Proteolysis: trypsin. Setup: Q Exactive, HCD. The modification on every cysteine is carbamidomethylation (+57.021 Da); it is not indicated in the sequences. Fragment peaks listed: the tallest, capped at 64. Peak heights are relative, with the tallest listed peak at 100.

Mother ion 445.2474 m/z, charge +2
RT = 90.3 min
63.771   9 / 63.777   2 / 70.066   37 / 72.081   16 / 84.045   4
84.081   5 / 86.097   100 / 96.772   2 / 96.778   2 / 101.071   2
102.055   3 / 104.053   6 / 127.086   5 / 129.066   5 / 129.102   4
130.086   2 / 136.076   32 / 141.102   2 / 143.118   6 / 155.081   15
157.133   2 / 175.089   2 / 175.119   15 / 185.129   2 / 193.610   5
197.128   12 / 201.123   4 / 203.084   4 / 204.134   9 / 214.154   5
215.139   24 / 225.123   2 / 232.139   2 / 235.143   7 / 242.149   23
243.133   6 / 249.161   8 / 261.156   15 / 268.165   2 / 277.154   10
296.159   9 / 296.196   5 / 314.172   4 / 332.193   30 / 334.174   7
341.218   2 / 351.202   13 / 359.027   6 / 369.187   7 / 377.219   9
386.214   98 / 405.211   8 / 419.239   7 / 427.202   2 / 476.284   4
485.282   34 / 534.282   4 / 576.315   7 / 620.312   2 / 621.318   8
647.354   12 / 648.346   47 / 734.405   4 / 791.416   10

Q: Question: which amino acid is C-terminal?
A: Arginine [R].

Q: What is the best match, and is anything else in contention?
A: {"AGLYVPGGR": "95%"}

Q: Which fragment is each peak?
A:
175.119 → y1
232.139 → y2
386.214 → y4
193.610 → y4++
485.282 → y5
648.346 → y6
129.066 → b2
242.149 → b3
405.211 → b4
369.187 → y4-NH3
101.071 → a2
214.154 → a3
377.219 → a4
127.086 → int PG-CO
155.081 → int PG
197.128 → int VP
249.161 → int LY-CO
277.154 → int LY
334.174 → int GLY
70.066 → P immonium
72.081 → V immonium
86.097 → L/I immonium
136.076 → Y immonium